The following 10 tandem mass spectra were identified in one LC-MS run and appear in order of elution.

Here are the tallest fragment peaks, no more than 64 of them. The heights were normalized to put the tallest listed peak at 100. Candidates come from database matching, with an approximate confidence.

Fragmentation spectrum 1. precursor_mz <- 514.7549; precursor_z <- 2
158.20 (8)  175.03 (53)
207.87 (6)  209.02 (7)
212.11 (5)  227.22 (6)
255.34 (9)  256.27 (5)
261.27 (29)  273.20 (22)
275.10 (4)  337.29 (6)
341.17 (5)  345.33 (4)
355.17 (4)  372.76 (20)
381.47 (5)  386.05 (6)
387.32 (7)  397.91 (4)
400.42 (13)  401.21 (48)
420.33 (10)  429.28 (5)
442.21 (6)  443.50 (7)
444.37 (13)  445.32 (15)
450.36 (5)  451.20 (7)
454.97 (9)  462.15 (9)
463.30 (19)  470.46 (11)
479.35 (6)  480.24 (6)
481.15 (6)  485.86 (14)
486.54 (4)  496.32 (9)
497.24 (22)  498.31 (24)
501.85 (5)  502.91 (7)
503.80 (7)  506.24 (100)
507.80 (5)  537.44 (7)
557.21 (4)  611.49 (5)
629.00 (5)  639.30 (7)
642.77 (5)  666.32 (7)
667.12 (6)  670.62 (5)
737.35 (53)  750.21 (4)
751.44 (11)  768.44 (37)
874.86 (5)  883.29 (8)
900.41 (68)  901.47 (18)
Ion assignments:
* 506.24 = prec-H2O 2+
* 900.41 = y7
* 737.35 = y6
* 768.44 = b6
* 261.27 = y2
* 901.47 = y7 isotope
* 751.44 = b6-NH3
* 639.30 = b5
* 537.44 = y4
* 666.32 = y5
* 345.33 = b3-H2O
* 275.10 = b2-NH3
Proposed sequence: KYAEFENK
Confidence: near certain
Theoretical neutral mass: 1027.4975 Da
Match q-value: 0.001
Observed mass: 1027.495 Da

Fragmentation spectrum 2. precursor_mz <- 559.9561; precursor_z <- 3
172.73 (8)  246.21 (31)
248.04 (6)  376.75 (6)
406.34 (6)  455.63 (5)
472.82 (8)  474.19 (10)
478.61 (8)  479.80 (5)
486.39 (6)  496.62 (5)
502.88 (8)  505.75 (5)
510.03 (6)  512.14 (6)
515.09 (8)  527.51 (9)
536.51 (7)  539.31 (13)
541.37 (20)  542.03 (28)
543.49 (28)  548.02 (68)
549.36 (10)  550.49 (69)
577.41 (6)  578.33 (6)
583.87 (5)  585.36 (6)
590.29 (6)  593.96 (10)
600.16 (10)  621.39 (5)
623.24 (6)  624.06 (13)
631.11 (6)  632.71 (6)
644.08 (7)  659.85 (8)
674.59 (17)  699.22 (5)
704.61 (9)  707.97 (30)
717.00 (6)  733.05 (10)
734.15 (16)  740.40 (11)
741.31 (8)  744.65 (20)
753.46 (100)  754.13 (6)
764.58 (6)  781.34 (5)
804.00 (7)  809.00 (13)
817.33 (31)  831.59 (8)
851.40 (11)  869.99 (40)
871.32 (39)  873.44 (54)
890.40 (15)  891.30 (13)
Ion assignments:
* 753.46 = y13 2+
* 246.21 = y2
* 707.97 = b13-H2O 2+
* 674.59 = y11 2+
* 734.15 = y6
* 624.06 = y10 2+
* 474.19 = y4
* 593.96 = b11-H2O 2+
* 472.82 = b9 2+
* 804.00 = y14 2+
Proposed sequence: ATGTTQLRDPYIDAR
Confidence: near certain
Theoretical neutral mass: 1676.8482 Da
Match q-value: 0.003
Observed mass: 1676.846 Da

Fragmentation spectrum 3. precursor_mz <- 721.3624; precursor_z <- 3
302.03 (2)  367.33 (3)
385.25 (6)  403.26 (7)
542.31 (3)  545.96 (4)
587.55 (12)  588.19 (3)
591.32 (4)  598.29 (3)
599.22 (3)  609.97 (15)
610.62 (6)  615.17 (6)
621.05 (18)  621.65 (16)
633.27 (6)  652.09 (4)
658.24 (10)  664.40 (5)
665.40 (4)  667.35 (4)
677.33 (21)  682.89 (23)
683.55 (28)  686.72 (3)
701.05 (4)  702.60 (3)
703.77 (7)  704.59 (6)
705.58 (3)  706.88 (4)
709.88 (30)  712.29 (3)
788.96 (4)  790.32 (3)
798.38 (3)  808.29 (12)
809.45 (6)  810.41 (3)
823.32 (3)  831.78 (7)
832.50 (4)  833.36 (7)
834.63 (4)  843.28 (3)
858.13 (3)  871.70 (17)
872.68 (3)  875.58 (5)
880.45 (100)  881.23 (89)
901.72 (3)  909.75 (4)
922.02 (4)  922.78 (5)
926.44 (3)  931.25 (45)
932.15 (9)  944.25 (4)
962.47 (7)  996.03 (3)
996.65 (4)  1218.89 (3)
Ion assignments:
* 880.45 = y15 2+
* 931.25 = y16 2+
* 677.33 = y18-H2O 3+
* 621.05 = y16 3+
* 871.70 = y15-H2O 2+
* 609.97 = y10 2+
* 587.55 = y15 3+ or b6
* 658.24 = y17-H2O 3+ or y11-H2O 2+
* 962.47 = y8
* 403.26 = b4
* 833.36 = y7
* 385.25 = b4-H2O
* 591.32 = y5
* 545.96 = y9 2+
* 302.03 = b3
Proposed sequence: DGETPSLEDKKEEITETLK
Confidence: near certain
Theoretical neutral mass: 2161.0638 Da
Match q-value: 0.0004
Observed mass: 2161.065 Da

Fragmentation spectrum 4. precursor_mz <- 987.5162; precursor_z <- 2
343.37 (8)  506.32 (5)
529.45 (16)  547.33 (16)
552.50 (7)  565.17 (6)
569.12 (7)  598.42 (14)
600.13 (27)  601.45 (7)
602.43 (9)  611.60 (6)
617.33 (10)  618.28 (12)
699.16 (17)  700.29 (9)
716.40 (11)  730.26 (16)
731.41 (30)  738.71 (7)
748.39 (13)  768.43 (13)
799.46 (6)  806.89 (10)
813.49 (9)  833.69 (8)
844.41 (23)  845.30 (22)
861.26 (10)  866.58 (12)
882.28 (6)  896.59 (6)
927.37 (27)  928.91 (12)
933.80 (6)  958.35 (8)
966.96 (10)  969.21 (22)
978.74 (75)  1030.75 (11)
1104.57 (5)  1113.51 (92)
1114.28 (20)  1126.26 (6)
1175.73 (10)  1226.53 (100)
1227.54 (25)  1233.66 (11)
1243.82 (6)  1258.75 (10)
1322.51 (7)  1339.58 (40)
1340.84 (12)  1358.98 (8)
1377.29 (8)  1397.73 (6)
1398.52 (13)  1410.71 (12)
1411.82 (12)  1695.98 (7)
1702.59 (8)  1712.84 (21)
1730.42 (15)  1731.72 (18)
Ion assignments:
* 1226.53 = y12
* 1113.51 = y11
* 978.74 = prec-H2O 2+
* 1339.58 = y13
* 731.41 = b7-NH3
* 927.37 = y9
* 1227.54 = y12 isotope
* 844.41 = b8-NH3
* 1712.84 = b17-H2O
* 699.16 = y7
* 730.26 = b7-H2O
* 598.42 = y6
* 748.39 = b7
* 618.28 = b6-NH3
* 1410.71 = y14
* 1411.82 = y14 isotope
* 617.33 = b6-H2O
* 861.26 = b8
* 700.29 = y7 isotope
* 813.49 = y16 2+
* 1702.59 = a17
* 958.35 = b9-H2O
* 1322.51 = y13-NH3
Proposed sequence: QGYNTAILDADITGPSIPK
Confidence: near certain
Theoretical neutral mass: 1973.0106 Da
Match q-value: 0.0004
Observed mass: 1973.018 Da

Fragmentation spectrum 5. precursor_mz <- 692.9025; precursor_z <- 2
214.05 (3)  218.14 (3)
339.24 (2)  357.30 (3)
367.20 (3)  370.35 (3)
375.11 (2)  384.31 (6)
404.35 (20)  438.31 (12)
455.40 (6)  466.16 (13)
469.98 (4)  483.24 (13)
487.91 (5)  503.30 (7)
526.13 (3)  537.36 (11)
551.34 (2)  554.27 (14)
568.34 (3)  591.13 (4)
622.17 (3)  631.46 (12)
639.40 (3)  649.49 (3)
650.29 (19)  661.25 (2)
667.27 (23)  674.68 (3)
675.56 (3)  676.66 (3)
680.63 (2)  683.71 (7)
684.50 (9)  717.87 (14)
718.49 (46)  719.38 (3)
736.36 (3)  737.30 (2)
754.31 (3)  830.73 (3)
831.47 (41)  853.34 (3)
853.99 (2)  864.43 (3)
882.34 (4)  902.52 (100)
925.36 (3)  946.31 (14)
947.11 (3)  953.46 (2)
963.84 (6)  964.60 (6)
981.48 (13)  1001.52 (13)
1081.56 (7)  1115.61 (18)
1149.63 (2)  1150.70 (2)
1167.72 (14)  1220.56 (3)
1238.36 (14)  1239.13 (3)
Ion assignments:
* 902.52 = y8
* 718.49 = y6
* 831.47 = y7
* 667.27 = b7
* 404.35 = y3
* 650.29 = b7-NH3
* 1115.61 = y10
* 1167.72 = b11
* 554.27 = b6
* 466.16 = b5-NH3
* 981.48 = b10
* 483.24 = b5
* 1001.52 = y9
* 631.46 = y5
* 537.36 = b6-NH3
* 503.30 = y4
* 455.40 = a5
* 384.31 = b4
* 882.34 = b9
* 218.14 = y2
* 367.20 = b4-NH3
* 864.43 = b9-H2O
* 736.36 = b8-H2O
* 754.31 = b8
* 1220.56 = b12-H2O
* 649.49 = b7-H2O
* 639.40 = a7
* 719.38 = y6 isotope
* 1150.70 = b11-NH3
* 1149.63 = b11-H2O
Proposed sequence: LGVNVAISQVWAK
Confidence: near certain
Theoretical neutral mass: 1383.7874 Da
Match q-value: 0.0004
Observed mass: 1383.790 Da

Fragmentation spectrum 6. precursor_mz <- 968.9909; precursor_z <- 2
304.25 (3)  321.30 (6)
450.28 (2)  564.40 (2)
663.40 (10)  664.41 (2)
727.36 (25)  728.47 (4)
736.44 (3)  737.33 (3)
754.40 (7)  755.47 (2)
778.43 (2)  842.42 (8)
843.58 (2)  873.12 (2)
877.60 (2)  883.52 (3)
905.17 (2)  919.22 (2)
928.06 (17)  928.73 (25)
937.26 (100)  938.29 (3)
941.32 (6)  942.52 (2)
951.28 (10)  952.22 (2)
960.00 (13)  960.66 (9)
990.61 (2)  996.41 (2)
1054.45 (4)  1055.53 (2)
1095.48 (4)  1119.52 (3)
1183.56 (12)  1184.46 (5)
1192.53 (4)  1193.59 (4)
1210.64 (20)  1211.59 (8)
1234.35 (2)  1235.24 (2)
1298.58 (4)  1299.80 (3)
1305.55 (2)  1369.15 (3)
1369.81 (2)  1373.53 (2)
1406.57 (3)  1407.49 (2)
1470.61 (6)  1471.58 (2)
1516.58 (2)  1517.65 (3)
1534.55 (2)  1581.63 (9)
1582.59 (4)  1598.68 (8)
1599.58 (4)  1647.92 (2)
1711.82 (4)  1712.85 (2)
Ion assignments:
* 727.36 = y5
* 1210.64 = b11
* 960.00 = prec-H2O 2+
* 1183.56 = y9
* 1581.63 = y13-NH3
* 1211.59 = b11 isotope
* 842.42 = y6
* 1598.68 = y13
* 754.40 = b7
* 1470.61 = y12
* 321.30 = b3-H2O
* 941.32 = y7
* 1184.46 = y9 isotope
* 1298.58 = y10
* 728.47 = y5 isotope
* 1192.53 = b11-H2O
* 1711.82 = y14
* 1599.58 = y13 isotope
* 1582.59 = y13-NH3 isotope
* 1054.45 = y8
* 1095.48 = b10
* 737.33 = b7-NH3
* 883.52 = b8
* 304.25 = y2
* 736.44 = b7-H2O
* 905.17 = y15 2+
* 755.47 = b7 isotope
* 1471.58 = y12 isotope
* 450.28 = b4-NH3
* 1712.85 = y14 isotope
* 843.58 = y6 isotope
* 1055.53 = y8 isotope
Proposed sequence: KPIQTADEIVDYLM[+15.9949]ER
Confidence: near certain
Theoretical neutral mass: 1935.9612 Da
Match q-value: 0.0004
Observed mass: 1935.967 Da

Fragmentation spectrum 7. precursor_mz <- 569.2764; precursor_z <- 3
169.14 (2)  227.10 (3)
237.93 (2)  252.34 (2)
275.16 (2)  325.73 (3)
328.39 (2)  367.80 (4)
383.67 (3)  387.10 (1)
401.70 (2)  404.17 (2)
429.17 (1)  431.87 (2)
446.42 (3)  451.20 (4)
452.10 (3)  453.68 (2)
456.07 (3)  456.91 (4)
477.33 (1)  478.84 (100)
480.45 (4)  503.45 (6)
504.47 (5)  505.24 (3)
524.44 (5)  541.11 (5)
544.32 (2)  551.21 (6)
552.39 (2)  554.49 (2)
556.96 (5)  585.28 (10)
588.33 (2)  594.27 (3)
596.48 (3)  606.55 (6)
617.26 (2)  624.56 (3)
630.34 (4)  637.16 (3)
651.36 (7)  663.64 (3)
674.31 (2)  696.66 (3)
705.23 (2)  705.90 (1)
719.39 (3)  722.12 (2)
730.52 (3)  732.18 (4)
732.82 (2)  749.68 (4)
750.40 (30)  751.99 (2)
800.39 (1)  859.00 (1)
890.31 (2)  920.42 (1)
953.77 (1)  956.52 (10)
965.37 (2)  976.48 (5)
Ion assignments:
* 478.84 = y8 2+
* 750.40 = b7
* 956.52 = y8
* 651.36 = b6
* 556.96 = y10 2+
* 976.48 = b9
* 630.34 = y11 2+
* 730.52 = y6
* 594.27 = b5
Proposed sequence: LADFFGVPEYSM[+15.9949]SVK
Confidence: near certain
Theoretical neutral mass: 1704.8069 Da
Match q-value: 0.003
Observed mass: 1704.807 Da

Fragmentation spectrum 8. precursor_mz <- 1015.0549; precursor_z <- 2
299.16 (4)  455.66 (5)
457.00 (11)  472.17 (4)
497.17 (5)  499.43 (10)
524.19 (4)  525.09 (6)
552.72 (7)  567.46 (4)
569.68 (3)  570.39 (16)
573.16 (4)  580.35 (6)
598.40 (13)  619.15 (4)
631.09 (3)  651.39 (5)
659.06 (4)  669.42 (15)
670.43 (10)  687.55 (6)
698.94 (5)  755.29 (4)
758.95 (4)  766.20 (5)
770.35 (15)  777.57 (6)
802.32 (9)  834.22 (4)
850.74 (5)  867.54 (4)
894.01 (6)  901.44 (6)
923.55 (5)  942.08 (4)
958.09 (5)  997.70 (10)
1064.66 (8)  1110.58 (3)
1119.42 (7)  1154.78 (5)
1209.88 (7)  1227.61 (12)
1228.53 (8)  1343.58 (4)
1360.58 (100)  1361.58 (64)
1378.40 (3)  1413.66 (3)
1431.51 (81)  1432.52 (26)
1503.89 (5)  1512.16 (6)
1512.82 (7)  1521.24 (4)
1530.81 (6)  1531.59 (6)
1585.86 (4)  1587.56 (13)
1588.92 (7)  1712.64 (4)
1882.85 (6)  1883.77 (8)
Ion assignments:
* 1360.58 = y13
* 1431.51 = y14
* 1361.58 = y13 isotope
* 1432.52 = y14 isotope
* 570.39 = a7
* 669.42 = b8
* 1587.56 = y16
* 598.40 = b7
* 1227.61 = b13
* 499.43 = b6 or y5-H2O
* 802.32 = y8
* 1064.66 = y10
* 1228.53 = b13 isotope
* 1883.77 = b20 isotope
* 1530.81 = y15
* 580.35 = b7-H2O
* 687.55 = y7
* 1882.85 = b20
* 901.44 = y9
* 651.39 = b8-H2O
* 299.16 = y3-H2O
* 1343.58 = y13-NH3
* 1413.66 = y14-H2O
* 1110.58 = b12-H2O
Proposed sequence: VAAEAGVAPQAYVDGIVTGIK
Confidence: near certain
Theoretical neutral mass: 2028.0892 Da
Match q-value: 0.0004
Observed mass: 2028.095 Da

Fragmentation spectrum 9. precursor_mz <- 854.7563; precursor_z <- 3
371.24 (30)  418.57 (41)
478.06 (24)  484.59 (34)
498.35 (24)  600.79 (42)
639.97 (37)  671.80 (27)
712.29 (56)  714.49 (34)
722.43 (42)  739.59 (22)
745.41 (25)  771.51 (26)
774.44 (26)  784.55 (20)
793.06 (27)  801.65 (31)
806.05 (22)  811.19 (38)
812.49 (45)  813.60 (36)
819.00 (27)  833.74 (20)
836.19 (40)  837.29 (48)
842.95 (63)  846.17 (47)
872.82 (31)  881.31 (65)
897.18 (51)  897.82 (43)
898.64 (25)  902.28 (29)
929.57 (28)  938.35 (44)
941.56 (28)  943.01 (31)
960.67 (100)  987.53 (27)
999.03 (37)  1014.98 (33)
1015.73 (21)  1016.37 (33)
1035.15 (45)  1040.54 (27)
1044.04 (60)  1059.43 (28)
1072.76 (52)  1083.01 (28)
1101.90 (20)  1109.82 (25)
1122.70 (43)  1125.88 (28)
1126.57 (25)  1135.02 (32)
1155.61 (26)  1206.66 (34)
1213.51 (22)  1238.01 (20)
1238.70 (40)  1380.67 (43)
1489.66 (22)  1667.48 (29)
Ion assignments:
* 960.67 = y8
* 1044.04 = y20 2+
* 712.29 = y6
* 1122.70 = b21 2+
* 600.79 = b12-H2O 2+
* 943.01 = y18 2+
* 1059.43 = y9
* 793.06 = b16-H2O 2+
Proposed sequence: DVNFSDGTPLTAADVVFTYETTAK
Confidence: very likely
Theoretical neutral mass: 2561.2173 Da
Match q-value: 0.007
Observed mass: 2561.247 Da

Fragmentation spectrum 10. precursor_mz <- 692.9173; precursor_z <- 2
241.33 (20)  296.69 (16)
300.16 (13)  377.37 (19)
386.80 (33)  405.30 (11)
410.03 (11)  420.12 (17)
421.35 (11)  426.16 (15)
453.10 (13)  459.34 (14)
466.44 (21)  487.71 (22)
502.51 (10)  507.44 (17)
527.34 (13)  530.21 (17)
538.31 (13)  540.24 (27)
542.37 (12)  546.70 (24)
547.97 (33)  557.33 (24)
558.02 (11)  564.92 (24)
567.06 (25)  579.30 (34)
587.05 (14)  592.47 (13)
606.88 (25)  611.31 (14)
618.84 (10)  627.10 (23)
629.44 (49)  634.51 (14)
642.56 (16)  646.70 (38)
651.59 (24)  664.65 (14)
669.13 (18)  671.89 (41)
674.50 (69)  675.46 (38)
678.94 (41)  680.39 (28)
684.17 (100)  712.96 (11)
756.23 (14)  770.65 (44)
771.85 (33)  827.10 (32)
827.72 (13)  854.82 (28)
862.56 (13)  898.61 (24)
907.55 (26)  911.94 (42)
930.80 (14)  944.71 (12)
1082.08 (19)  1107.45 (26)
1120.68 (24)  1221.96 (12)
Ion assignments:
* 684.17 = prec-H2O 2+
* 770.65 = y7
* 540.24 = b5-H2O
* 898.61 = y9 or b9
* 530.21 = a5
* 459.34 = a4
* 827.72 = y8
Proposed sequence: EMLLAGGLINLIK
Confidence: very likely
Theoretical neutral mass: 1383.8160 Da
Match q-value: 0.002
Observed mass: 1383.820 Da

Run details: Species in the dataset: Acetobacterium wieringae and Anaerotignum neopropionicum DSM 3847. Sample conditions: strain: Acetobacterium wieringae strain JM + Anaerotignum neopropionicum DSM 3847; material: cell pellet; treatment: carbon monoxide with 20 mM acetate; medium: basal medium with 1 mM formate, 0.1 g/L yeast extract, 20 mM acetate, CO/N2/CO2 (50:30:20) headspace; time: day 4; extract: SDS lysate, in-gel trypsin digest; fraction: gel slice 2. Protease: trypsin. The mass spectrometer used was LTQ Orbitrap, with CID as the fragmentation method. MS2 resolution: low (0.5 m/z tolerance).